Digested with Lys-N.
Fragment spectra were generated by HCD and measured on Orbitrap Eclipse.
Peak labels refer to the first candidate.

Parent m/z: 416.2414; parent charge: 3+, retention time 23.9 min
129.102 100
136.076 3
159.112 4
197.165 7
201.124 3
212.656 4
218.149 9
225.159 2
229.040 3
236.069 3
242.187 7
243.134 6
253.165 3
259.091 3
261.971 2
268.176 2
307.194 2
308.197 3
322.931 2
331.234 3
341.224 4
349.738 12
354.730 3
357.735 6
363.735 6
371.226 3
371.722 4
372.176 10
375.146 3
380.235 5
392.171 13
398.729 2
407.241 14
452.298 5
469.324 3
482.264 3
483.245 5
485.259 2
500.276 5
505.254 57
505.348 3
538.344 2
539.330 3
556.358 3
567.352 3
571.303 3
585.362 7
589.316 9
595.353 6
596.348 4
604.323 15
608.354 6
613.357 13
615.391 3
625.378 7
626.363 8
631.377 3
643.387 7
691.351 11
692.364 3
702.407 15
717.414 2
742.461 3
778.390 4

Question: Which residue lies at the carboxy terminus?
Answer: Residue: glycine (G).

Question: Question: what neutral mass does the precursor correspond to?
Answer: Multiplying (m/z − 1.00728) by 3 gives a neutral mass of 1245.702 Da.

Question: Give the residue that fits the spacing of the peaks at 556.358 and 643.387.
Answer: Observed 87.029, residue mass 87.032, matched to serine (S).

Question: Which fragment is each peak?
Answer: 236.069 y_2; 268.176 b_2-NH3; 375.146 y_3-NH3; 392.171 y_3; 452.298 b_4-NH3; 469.324 b_4; 505.254 y_4; 538.344 b_5-H2O; 539.330 b_5-NH3; 556.358 b_5; 604.323 y_5; 615.391 a_6; 625.378 b_6-H2O; 626.363 b_6-NH3; 643.387 b_6; 691.351 y_6; 742.461 b_7; 778.390 y_7

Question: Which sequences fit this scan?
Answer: KRLASSVLRC[+57.0215]G, 0.99

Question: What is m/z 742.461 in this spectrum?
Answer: The identity of the m/z 742.461 peak is b_7: the first 7 residues (KRLASSV), charge 1+.